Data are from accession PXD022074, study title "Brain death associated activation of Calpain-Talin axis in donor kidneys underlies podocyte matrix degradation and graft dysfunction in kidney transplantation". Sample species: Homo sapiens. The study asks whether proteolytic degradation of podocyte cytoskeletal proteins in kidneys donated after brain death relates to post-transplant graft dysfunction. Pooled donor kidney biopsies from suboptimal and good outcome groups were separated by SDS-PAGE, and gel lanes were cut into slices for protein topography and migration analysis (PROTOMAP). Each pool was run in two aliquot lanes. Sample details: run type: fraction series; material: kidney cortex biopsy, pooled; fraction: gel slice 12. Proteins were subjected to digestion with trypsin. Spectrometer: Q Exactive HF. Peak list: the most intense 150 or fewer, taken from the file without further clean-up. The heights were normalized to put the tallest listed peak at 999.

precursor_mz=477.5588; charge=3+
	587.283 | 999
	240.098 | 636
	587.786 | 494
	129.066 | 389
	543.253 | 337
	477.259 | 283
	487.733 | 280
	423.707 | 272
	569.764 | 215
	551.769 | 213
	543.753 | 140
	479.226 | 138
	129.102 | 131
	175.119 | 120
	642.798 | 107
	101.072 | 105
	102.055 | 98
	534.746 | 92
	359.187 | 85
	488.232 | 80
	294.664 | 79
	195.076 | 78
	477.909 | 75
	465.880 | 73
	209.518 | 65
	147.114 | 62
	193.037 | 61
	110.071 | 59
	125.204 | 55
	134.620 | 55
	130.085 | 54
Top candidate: EQAQQEEQRER
P(correct): 0.99
PTMs: none
Calculated monoisotopic mass: 1429.6546 Da
Intensity explained: 71%
Bond coverage: 7 of 10
Protein match: Transcription factor EB (TFEB, P19484)
Organism: Homo sapiens
Neutral mass: 1429.655 Da
Fragment assignments: 101.072 Imm-Q; 102.055 a(1); 175.119 y(1); 240.098 b(2)-H2O; 294.664 y(4)^2; 359.187 y(5)^2; 423.707 y(6)^2; 479.226 y(7)-NH3^2; 487.733 y(7)^2; 488.232 y(7)^2+i; 543.253 y(8)-NH3^2; 543.753 y(8)-NH3^2+i; 551.769 y(8)^2; 587.283 y(9)^2; 587.786 y(9)^2+i; 642.798 y(10)-NH3^2